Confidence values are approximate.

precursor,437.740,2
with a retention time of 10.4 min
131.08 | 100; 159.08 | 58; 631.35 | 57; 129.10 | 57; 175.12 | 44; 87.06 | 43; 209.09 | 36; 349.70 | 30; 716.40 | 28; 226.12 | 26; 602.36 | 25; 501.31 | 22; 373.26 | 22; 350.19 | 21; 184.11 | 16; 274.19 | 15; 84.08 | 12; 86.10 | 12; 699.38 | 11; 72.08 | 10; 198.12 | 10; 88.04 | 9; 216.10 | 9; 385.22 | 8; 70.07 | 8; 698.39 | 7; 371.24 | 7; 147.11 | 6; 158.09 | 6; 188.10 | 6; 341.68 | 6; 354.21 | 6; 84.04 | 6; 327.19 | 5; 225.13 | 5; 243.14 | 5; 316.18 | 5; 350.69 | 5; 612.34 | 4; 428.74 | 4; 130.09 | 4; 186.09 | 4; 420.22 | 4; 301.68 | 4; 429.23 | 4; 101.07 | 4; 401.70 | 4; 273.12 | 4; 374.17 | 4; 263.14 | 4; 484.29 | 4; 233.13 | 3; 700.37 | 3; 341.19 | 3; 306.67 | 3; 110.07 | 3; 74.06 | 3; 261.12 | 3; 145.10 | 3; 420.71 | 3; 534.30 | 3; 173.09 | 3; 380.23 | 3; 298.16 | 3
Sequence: SANTQVVR
Posterior probability: 0.99
Elemental formula: C35H63N13O13; Monoisotopic mass: 873.4668 Da; Explained intensity: 60%; Bonds covered: 6 of 7; Organism: Bos taurus; Residues the ladder does not order: S1-A2
Peak labels: 72.08 -> imm. V; 74.06 -> imm. T; 84.04 -> imm. Q-NH3; 87.06 -> imm. N; 101.07 -> imm. Q; 131.08 -> a2; 158.09 -> y1-NH3; 159.08 -> b2; 175.12 -> y1; 186.09 -> internal-AN; 188.10 -> internal-NT-CO; 216.10 -> internal-NT; 273.12 -> b3; 274.19 -> y2; 301.68 -> y5++; 349.70 -> y6-H2O++; 350.19 -> y6-NH3++; 373.26 -> y3; 374.17 -> b4; 385.22 -> y7-H2O++; 428.74 -> prec-H2O++; 429.23 -> prec-NH3++; 484.29 -> y4-NH3; 501.31 -> y4; 602.36 -> y5; 698.39 -> y6-H2O; 699.38 -> y6-NH3; 700.37 -> b7; 716.40 -> y6

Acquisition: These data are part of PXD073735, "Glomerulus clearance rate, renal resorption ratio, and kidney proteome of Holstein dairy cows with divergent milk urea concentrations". Origin (species): Bos taurus. Conditions of this sample: strain: German Holstein; material: kidney cortex and medulla; medium: total mixed ration, 15% crude protein. Proteolysis: trypsin. Analysis was carried out on Q Exactive HF.